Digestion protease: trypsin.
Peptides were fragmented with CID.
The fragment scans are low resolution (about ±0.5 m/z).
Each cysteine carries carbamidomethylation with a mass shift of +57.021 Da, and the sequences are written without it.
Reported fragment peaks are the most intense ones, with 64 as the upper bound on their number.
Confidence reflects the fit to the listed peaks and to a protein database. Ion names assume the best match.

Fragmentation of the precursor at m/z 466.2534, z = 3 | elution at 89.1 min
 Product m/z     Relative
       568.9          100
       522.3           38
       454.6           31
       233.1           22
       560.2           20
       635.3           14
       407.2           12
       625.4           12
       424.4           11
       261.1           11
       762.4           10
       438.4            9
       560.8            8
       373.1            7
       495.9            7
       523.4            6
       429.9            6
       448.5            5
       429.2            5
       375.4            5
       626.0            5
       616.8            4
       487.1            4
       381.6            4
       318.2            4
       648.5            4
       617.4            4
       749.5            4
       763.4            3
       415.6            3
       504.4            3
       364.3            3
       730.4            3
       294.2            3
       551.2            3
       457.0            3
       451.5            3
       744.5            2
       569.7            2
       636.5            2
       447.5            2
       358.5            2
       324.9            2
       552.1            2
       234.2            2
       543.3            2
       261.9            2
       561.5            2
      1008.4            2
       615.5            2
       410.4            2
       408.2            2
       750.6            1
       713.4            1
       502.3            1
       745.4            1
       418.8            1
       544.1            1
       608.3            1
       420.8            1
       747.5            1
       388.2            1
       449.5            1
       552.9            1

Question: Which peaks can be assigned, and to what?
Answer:
| m/z | ion |
|---|---|
| 407.2 | b3-NH3 |
| 408.2 | b3-NH3 iso1 |
| 424.4 | b3 |
| 560.2 | b9-H2O²⁺ |
| 568.9 | b9²⁺ |
| 626.0 | b10²⁺ |
| 635.3 | b5-H2O |
| 636.5 | b5-H2O iso1 |
| 744.5 | y6 |
| 745.4 | y6 iso1 |

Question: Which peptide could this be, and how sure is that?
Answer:
1) YFLNDEQVKIK [high]

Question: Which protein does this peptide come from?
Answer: ATP-binding domain-containing protein (LB359_19245, A0AAW4YEU9), residues 157 to 167 (not unique: other genes encoding it, 1).

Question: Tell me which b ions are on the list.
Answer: b3, b9 and b10.

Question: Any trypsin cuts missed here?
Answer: The missed-cleavage count is 1, with no cut after K9.